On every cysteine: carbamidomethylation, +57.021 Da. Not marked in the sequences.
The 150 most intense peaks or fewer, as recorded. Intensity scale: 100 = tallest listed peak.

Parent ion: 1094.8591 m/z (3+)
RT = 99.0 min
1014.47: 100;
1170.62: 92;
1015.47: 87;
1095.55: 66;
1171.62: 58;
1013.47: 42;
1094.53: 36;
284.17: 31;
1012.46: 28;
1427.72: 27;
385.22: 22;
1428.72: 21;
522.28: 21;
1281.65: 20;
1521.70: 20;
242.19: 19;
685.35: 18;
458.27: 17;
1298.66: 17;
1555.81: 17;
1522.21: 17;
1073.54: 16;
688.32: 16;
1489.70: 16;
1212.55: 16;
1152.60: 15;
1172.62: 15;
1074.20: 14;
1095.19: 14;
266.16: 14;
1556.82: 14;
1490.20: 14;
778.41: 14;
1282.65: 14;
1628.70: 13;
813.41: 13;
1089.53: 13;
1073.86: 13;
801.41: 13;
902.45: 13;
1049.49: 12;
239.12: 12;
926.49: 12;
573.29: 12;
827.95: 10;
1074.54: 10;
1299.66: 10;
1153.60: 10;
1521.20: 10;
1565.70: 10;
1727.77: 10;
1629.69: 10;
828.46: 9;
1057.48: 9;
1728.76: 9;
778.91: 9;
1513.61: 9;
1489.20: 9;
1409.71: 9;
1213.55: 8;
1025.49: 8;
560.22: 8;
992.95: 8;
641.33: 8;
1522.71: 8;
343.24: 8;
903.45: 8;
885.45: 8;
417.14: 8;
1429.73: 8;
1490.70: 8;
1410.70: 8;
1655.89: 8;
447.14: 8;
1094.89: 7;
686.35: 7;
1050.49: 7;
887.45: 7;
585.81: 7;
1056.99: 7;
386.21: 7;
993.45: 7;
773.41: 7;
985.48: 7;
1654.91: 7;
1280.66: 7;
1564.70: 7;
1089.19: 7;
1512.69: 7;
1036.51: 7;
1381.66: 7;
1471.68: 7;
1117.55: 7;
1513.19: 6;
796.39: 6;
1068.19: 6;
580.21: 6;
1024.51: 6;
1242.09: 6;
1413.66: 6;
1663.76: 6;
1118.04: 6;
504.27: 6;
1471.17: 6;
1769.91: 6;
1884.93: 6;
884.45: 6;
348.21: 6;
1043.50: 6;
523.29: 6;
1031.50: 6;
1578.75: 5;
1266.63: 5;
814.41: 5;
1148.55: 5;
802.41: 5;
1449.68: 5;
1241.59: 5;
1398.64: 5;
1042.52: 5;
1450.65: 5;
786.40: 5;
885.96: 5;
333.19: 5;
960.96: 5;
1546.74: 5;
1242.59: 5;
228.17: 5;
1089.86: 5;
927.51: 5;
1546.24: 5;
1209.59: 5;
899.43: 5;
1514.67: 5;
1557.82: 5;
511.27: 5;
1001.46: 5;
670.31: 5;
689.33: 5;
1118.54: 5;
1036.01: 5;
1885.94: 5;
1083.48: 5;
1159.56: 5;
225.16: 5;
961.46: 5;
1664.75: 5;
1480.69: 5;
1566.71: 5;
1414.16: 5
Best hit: KITDDDLTM[+15.9949]YWDDVKEQPFLQYHTHK (prob. 0.99)
Formula: C148H216N36O47S
Monoisotopic mass: 3281.5339 Da
Error: +6.6 ppm
Backbone bonds with an ion: 22 of 25
Order taken from the database: K1-I2, P18-F19, H25-K26
Annotation: 284.17 [y2], 385.22 [y3], 522.28 [y4], 685.35 [y5], 813.41 [y6], 926.49 [y7], 1170.62 [y9], 585.81 [y9^2], 1427.72 [y11], 1555.81 [y12], 778.41 [y12^2], 827.95 [y13^2], 1769.91 [y14], 885.45 [y14^2], 1884.93 [y15], 1036.01 [y16^2], 1117.55 [y17^2], 1241.59 [y19^2], 1521.20 [y24^2], 1014.47 [y24^3], 242.19 [b2], 343.24 [b3], 458.27 [b4], 573.29 [b5], 688.32 [b6], 801.41 [b7], 902.45 [b8], 1049.49 [b9], 1212.55 [b10], 1398.64 [b11], 1628.70 [b13], 1727.77 [b14], 992.95 [b16^2], 1056.99 [b17^2], 1449.68 [b23^2], 266.16 [y2-H2O], 504.27 [y4-H2O], 1152.60 [y9-H2O], 1280.66 [y10-H2O], 1281.65 [y10-NH3], 641.33 [y10-NH3^2], 1409.71 [y11-H2O], 1209.59 [y19-CH4SO^2], 1489.20 [y24-CH4SO^2], 1512.69 [y24-NH3^2], 225.16 [b2-NH3], 670.31 [b6-H2O], 884.45 [b8-H2O], 1148.55 [b10-CH4SO], 1564.70 [b13-CH4SO], 1663.76 [b14-CH4SO], 773.41 [a7], 228.17 [internal-VK], 239.12 [internal-HT], 417.14 [internal-WDD], 447.14 [internal-TDDD], 580.21 [internal-YWDD], 786.40 [internal-PFLQYH], 523.29 [y4 M+1], 686.35 [y5 M+1], 778.91 [y12^2 M+1], 802.41 [b7 M+1], 814.41 [y6 M+1], 885.96 [y14^2 M+1], 903.45 [b8 M+1], 993.45 [b16^2 M+1], 1036.51 [y16^2 M+1], 1050.49 [b9 M+1], 1057.48 [b17^2 M+1], 1153.60 [y9-H2O M+1], 1171.62 [y9 M+1], 1172.62 [y9 M+2], 1213.55 [b10 M+1], 1242.09 [y19^2 M+1], 1242.59 [y19^2 M+2], 1282.65 [y10-NH3 M+1], 1410.70 [y11-H2O M+1], 1428.72 [y11 M+1], 1429.73 [y11 M+2], 1489.70 [y24-CH4SO^2 M+1], 1490.20 [y24-CH4SO^2 M+2], 1490.70 [y24-CH4SO^2 M+3], 1513.19 [y24-NH3^2 M+1], 1521.70 [y24^2 M+1], 1522.21 [y24^2 M+2], 1522.71 [y24^2 M+3], 1556.82 [y12 M+1], 1557.82 [y12 M+2], 1565.70 [b13-CH4SO M+1], 1566.71 [b13-CH4SO M+2], 1664.75 [b14-CH4SO M+1], 1885.94 [y15 M+1]

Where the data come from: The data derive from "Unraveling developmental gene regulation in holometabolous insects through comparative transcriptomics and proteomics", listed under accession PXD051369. This one is from Bombyx mori. Sample details: material: whole animal; time: egg, freshly laid (white); stage: egg. Proteolysis: trypsin. Tandem mass spectra were obtained on Orbitrap Exploris 480 by means of HCD fragmentation.